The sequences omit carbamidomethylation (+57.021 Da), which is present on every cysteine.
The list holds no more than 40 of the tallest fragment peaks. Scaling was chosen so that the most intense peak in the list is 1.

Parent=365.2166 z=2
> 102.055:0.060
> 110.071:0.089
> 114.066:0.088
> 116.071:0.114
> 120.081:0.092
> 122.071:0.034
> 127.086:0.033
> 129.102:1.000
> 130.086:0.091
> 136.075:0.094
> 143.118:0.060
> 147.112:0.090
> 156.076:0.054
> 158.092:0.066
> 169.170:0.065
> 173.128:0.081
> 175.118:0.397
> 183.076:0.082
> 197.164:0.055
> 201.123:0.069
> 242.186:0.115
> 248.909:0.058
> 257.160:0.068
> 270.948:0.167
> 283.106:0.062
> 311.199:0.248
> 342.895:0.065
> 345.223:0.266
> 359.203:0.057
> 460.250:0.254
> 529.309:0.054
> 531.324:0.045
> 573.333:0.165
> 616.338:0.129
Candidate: ISGIPSR, probability 0.95
Chemical formula: C31H56N10O10; Monoisotopic mass: 728.4181 Da; Share of listed intensity explained: 19%; Bonds covered: 4 of 6; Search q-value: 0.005; Precursor neutral mass: 728.419 Da
Peak annotations: y_1 175.118, y_3 359.203, y_5 529.309, y_6 616.338, b_2 201.123, y_1-NH3 158.092, a_2 173.128

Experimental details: Species of origin: Rattus norvegicus. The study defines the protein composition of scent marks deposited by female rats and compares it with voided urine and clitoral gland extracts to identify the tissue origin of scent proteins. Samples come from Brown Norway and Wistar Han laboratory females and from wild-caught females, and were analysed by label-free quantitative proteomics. Sample details: method: nanoLC-MS/MS, data-dependent acquisition, label-free. The sample was digested using trypsin.